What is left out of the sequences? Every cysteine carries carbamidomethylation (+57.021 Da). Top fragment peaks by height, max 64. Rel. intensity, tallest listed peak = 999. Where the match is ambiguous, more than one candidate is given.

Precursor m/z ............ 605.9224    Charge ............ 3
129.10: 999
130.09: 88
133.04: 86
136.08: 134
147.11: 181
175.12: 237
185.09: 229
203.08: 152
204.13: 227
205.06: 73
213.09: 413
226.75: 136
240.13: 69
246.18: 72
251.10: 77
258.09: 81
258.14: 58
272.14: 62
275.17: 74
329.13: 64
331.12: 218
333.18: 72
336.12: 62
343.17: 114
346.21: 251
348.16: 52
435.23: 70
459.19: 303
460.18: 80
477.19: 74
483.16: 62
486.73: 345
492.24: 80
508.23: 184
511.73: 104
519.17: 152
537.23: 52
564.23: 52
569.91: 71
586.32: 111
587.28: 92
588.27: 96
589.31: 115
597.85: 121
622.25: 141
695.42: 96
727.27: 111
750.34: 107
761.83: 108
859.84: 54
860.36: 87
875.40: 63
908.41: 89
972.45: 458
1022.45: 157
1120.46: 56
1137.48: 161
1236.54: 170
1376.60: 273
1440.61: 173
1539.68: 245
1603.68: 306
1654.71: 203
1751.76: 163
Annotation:
m/z 147.11: y_1
m/z 204.13: y_2
m/z 333.18: y_3
m/z 622.25: y_5
m/z 750.34: y_6
m/z 908.41: y_8
m/z 1022.45: y_9
m/z 511.73: y_9^2
m/z 1137.48: y_10
m/z 1236.54: y_11
m/z 1440.61: y_13
m/z 1603.68: y_14
m/z 859.84: y_15^2
m/z 213.09: b_2
m/z 129.10: y_1-H2O
m/z 130.09: y_1-NH3
m/z 1120.46: y_10-NH3
m/z 1376.60: y_13-CH4SO
m/z 1539.68: y_14-CH4SO
m/z 1654.71: y_15-CH4SO
m/z 185.09: a_2
m/z 348.16: a_3
m/z 336.12: int. DYG
m/z 133.04: imm C(cam)
m/z 136.08: imm Y
What it could be:
1) PDYGM[Oxidation]VDNGTKCEEGK | 0.99
Molecular formula: C73H114N20O30S2; Theoretical neutral mass: 1814.7451 Da; Error: +0.1 ppm; Bonds covered: 12 of 15; Neutral mass: 1814.745 Da; Termini: one end was not made by the enzyme; Residues the ladder does not order: G4-M5, G9-T10, C12-E13

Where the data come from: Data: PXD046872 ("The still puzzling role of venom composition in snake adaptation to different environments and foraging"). Recorded for this sample: material: venom (pooled per species); extract: in-solution tryptic digest (FASP); setting: wild-caught, Amazon rainforest. Proteolysis: trypsin. Acquisition was done on Orbitrap Exploris 480.